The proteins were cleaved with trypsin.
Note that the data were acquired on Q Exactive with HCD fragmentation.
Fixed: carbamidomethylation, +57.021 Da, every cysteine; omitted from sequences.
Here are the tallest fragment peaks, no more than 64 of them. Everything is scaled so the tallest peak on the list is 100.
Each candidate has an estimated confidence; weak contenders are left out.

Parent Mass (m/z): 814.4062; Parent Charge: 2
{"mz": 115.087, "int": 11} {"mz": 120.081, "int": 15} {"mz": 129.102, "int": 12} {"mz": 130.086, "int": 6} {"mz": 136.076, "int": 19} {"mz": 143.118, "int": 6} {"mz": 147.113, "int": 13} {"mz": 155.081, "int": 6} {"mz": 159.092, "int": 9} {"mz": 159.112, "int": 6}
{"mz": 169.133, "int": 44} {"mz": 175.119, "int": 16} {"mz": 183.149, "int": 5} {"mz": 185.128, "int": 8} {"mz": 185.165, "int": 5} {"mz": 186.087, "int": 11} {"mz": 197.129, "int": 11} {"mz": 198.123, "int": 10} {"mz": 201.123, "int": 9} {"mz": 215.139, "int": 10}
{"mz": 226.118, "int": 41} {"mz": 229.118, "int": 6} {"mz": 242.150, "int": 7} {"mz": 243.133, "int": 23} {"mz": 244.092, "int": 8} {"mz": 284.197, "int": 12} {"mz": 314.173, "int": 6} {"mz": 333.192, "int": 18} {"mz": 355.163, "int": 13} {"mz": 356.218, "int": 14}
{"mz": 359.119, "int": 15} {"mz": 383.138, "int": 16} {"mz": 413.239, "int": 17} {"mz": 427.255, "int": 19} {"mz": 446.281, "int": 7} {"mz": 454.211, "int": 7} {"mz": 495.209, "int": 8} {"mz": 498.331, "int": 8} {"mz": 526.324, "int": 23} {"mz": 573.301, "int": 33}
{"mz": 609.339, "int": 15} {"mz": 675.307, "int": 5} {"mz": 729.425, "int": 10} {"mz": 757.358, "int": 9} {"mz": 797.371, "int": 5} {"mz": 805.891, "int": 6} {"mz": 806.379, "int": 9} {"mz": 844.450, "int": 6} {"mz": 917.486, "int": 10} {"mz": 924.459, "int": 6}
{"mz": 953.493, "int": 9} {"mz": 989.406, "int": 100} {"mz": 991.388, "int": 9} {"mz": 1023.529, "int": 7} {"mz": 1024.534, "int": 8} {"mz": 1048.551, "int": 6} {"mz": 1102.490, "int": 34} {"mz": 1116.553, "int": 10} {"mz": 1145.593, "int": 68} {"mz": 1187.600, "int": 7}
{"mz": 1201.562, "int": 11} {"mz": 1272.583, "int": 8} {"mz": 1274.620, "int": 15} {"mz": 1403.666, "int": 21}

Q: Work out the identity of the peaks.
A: y_8+ (989.406) | y_9+ (1102.490) | b_2+ (243.133) | b_5+ (526.324) | b_4+ (427.255) | int EIAV (413.239) | y_1+ (175.119) | b_3+ (356.218) | int IAV (284.197) | y_10+ (1201.562) | a_2+ (215.139) | immonium W (159.092) | y_8++ (495.209) | a_5+ (498.331) | y_11+ (1272.583) | int EIA (314.173) | precursor-NH3++ (805.891) | y_5+ (675.307)

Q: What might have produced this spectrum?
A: LEIAVLPGCPWCGR
Probability: 99%

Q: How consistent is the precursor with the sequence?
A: Referenced to the computed m/z of 814.4078, the error is -2.0 ppm.

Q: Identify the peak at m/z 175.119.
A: The peak at m/z 175.119 comes from y_1+, that is, the last residue (R), charge 1+.

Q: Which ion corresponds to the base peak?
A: The peak at m/z 989.406 is y_8+: the last 8 residues (PGCPWCGR), charge 1+.

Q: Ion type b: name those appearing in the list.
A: b2, b3, b4 and b5.